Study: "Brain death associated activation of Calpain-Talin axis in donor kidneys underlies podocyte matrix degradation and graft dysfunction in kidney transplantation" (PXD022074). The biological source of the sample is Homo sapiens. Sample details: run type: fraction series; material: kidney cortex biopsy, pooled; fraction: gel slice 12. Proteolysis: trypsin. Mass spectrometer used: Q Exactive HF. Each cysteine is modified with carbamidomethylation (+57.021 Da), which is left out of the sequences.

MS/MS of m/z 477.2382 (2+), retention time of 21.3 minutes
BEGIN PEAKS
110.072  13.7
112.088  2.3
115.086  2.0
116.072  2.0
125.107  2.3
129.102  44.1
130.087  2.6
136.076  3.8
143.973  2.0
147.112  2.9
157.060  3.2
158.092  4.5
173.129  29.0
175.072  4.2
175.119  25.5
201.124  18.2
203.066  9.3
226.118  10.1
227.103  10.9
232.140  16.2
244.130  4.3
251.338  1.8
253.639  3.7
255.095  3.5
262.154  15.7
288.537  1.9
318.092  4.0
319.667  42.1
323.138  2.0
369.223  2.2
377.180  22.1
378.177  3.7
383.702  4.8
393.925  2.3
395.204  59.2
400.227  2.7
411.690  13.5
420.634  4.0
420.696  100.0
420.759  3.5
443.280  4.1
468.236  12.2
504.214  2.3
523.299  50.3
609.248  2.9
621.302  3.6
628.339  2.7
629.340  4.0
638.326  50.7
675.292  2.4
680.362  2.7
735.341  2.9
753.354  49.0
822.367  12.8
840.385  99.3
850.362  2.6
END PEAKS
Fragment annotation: 175.119: y(1), 232.140: y(2), 395.204: y(3), 523.299: y(4), 262.154: y(4)^2, 638.326: y(5), 319.667: y(5)^2, 753.354: y(6), 377.180: y(6)^2, 840.385: y(7), 420.696: y(7)^2, 201.124: b(2), 158.092: y(1)-17, 378.177: y(3)-17, 253.639: y(4)-17^2, 621.302: y(5)-17, 735.341: y(6)-18, 822.367: y(7)-18, 411.690: y(7)-18^2, 173.129: a(2), 468.236: p-18^2, 175.072: internal-SD-28, 203.066: internal-SD, 244.130: internal-DK, 318.092: internal-SDD, 112.088: imm(R-17), 136.076: imm(Y)
Candidate: ISDDKYGR
Reliability: 99%
Other contenders: none
Mods: none
Chemical formula: C40H64N12O15
Monoisotopic mass: 952.4614 Da
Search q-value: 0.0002
Source protein: Coatomer subunit delta (ARCN1, P48444)
Organism: Homo sapiens
Precursor neutral mass: 952.462 Da
Residues the ladder does not order: none